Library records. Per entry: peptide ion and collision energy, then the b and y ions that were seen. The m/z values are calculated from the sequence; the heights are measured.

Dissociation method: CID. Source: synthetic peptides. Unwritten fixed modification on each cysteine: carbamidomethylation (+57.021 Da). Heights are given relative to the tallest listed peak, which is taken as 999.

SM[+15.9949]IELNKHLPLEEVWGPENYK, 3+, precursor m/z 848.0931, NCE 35
825.432 Th / 999 <b14^2>
893.415 Th / 939 <y7>
707.336 Th / 779 <y6>
918.472 Th / 619 <b15^2>
730.856 Th / 589 <y12^2>
1082.566 Th / 529 <b9>
775.898 Th / 300 <b13^2>
1460.706 Th / 300 <y12>
1154.602 Th / 260 <y19^2>
1117.052 Th / 250 <b19^2>
650.314 Th / 240 <y5>
946.982 Th / 240 <b16^2>
992.484 Th / 240 <y8>
541.787 Th / 230 <b9^2>
1121.526 Th / 230 <y9>
1098.060 Th / 210 <y18^2>
711.376 Th / 190 <b12^2>
1033.539 Th / 190 <y17^2>
832.423 Th / 170 <b7>
787.398 Th / 160 <y13^2>
1060.030 Th / 160 <b18^2>
1250.569 Th / 150 <y10>
682.330 Th / 110 <y11^2>
1198.583 Th / 110 <b20^2>
590.285 Th / 100 <b5>
704.328 Th / 90 <b6>
919.975 Th / 90 <y15^2>
976.997 Th / 90 <y16^2>
485.245 Th / 80 <b8^2>
646.855 Th / 70 <b11^2>
477.201 Th / 60 <b4>
424.219 Th / 50 <y3>
348.159 Th / 40 <b3>
553.262 Th / 40 <y4>
625.788 Th / 40 <y10^2>
855.928 Th / 40 <y14^2>
969.482 Th / 40 <b8>
995.509 Th / 40 <b17^2>
1363.653 Th / 40 <y11>
310.176 Th / 30 <y2>
416.715 Th / 30 <b7^2>
447.211 Th / 30 <y7^2>
561.267 Th / 30 <y9^2>
1228.120 Th / 30 <y20^2>
354.172 Th / 20 <y6^2>
496.745 Th / 20 <y8^2>
1179.619 Th / 20 <b10>
1292.703 Th / 20 <b11>
1421.746 Th / 20 <b12>

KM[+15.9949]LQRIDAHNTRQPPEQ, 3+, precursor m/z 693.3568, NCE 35
966.497 Th / 999 <b16^2>
589.289 Th / 926 <y10^2>
901.492 Th / 828 <b7>
804.923 Th / 731 <b13^2>
975.484 Th / 682 <y16^2>
470.225 Th / 585 <y4>
451.250 Th / 292 <b7^2>
969.475 Th / 292 <y8>
555.298 Th / 268 <b9^2>
740.894 Th / 244 <b12^2>
612.319 Th / 195 <b10^2>
855.432 Th / 195 <y7>
662.843 Th / 146 <b11^2>
853.449 Th / 146 <b14^2>
373.172 Th / 122 <y3>
553.771 Th / 122 <y9^2>
673.381 Th / 122 <b5>
1177.571 Th / 122 <y10>
754.384 Th / 97 <y6>
972.530 Th / 97 <b8>
845.424 Th / 73 <y14^2>
598.283 Th / 49 <y5>
646.803 Th / 49 <y11^2>
1109.588 Th / 49 <b9>
276.138 Th / 24 <b2>
1106.534 Th / 24 <y9>

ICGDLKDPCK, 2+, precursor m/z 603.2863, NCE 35
802.376 Th / 999 <b7>
404.196 Th / 989 <y3>
932.451 Th / 240 <y8>
546.744 Th / 220 <y9^2>
760.402 Th / 80 <y6>
307.143 Th / 60 <y2>
446.170 Th / 60 <b4>
274.122 Th / 50 <b2>
519.223 Th / 50 <y4>
647.318 Th / 50 <y5>
687.349 Th / 50 <b6>
559.254 Th / 40 <b5>
1059.460 Th / 30 <b9>
466.729 Th / 20 <y8^2>
875.429 Th / 20 <y7>
1092.481 Th / 20 <y9>

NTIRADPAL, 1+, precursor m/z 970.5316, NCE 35
671.347 Th / 999 <b6>
485.283 Th / 30 <b4>
839.437 Th / 30 <b8>
556.320 Th / 10 <b5>

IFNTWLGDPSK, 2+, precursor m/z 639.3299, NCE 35
1017.500 Th / 999 <y9>
616.330 Th / 808 <y6>
503.246 Th / 776 <y5>
582.788 Th / 542 <y10^2>
331.198 Th / 478 <y3>
802.409 Th / 446 <y7>
947.462 Th / 351 <b8>
903.457 Th / 308 <y8>
775.414 Th / 298 <b6>
446.225 Th / 244 <y4>
662.330 Th / 244 <b5>
261.160 Th / 202 <b2>
476.250 Th / 181 <b4>
832.435 Th / 106 <b7>
375.203 Th / 96 <b3>
1164.568 Th / 85 <y10>
509.254 Th / 64 <y9^2>
452.232 Th / 53 <y8^2>
234.145 Th / 42 <y2>
1131.547 Th / 42 <b10>
401.708 Th / 21 <y7^2>
1044.515 Th / 21 <b9>